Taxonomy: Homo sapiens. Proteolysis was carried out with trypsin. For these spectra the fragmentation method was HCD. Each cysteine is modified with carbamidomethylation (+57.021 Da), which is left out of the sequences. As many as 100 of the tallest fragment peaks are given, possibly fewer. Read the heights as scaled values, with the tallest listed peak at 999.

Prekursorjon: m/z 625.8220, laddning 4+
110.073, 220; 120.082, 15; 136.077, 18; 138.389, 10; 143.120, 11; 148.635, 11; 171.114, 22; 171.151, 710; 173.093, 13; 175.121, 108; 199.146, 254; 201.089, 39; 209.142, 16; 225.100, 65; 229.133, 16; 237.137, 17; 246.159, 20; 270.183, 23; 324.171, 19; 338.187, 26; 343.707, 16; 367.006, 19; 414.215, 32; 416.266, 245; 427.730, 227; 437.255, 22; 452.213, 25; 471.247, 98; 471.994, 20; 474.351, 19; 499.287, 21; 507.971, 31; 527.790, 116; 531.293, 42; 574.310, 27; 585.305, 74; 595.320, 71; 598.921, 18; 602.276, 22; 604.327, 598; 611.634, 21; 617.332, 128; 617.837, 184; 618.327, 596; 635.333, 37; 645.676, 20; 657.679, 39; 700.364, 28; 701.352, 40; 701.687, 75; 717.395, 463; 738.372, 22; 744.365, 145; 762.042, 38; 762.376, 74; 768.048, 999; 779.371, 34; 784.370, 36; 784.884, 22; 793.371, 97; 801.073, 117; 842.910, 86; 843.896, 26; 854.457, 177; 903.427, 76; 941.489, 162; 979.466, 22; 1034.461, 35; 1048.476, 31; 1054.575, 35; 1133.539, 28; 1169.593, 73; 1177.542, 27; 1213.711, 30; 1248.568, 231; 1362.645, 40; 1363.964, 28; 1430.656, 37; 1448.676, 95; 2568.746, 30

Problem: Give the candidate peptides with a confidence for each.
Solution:
- VVAEMNRLGMMVDLSHVSDAVAR [0.99]

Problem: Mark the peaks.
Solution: immonium H at 110.073 | internal-VA-CO at 143.120 | internal-VA at 171.114 | a2 at 171.151 | internal-AE-CO at 173.093 | y1 at 175.121 | b2 at 199.146 | internal-AE at 201.089 | internal-HV-CO at 209.142 | internal-SH at 225.100 | y2-NH3 at 229.133 | internal-HV at 237.137 | y2 at 246.159 | b3 at 270.183 | internal-SHV at 324.171 | internal-LSH at 338.187 | y4 at 416.266 | y8++ at 427.730 | internal-LSHV at 437.255 | y9++ at 471.247 | y10++ at 527.790 | y5 at 531.293 | y11++ at 585.305 | y6 at 618.327 | y18+++ at 657.679 | y13++ at 700.364 | y19+++ at 701.352 | y19+++ iso1 at 701.687 | y7 at 717.395 | y20+++ at 744.365 | y21+++ at 768.048 | y22+++ at 801.073 | y8 at 854.457 | y9 at 941.489 | y10 at 1054.575 | y11 at 1169.593

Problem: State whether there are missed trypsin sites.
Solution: Yes, 1; the enzyme did not cut after R7.